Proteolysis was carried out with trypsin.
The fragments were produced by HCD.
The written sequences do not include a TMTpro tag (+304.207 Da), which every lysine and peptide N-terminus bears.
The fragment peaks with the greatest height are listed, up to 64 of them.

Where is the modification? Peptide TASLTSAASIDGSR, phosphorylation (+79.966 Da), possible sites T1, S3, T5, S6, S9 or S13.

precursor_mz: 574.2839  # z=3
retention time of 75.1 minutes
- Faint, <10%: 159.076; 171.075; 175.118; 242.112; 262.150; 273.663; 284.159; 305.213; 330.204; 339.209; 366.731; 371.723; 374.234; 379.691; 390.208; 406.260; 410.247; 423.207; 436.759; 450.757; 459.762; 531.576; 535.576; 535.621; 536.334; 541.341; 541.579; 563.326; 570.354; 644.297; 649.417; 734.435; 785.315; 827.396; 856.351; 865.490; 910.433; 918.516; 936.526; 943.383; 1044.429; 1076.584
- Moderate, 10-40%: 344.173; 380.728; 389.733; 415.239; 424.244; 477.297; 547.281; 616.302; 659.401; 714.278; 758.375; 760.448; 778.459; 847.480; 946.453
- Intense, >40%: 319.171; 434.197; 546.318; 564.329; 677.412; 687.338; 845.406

Ion evidence (y6 at 714.278, y8 at 856.351 and b6 at 865.490) fits S9, not S6. S9 accounts for y6 at 714.278, b5 at 778.459 and y9 at 943.383, which T5 cannot do. It is S9, and not S13, that fits y3 at 319.171, y4 at 434.197 and y5 at 547.281. Modified at S9: TASLTSAAS[+79.9663]IDGSR.

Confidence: 99%
Fragment annotation:
AS internal: 159.076
y1: 175.118
y2: 262.150
intact tag: 305.213
y3: 319.171
y7-98^2+: 344.173
y8-98^2+: 379.691
b1: 406.260
y9-98^2+: 423.207
y4: 434.197
b2: 477.297
a3: 536.334
b3-18: 546.318
y5: 547.281
b3: 564.329
y6-98: 616.302
a4: 649.417
b4-18: 659.401
b4: 677.412
y7-98: 687.338
y6: 714.278
y8-98: 758.375
b5-18: 760.448
b5: 778.459
y7: 785.315
y9-98: 845.406
b6-18: 847.480
y8: 856.351
b6: 865.490
b7-18: 918.516
b7: 936.526
y9: 943.383
y10-98: 946.453
y10: 1044.429
b9-98: 1076.584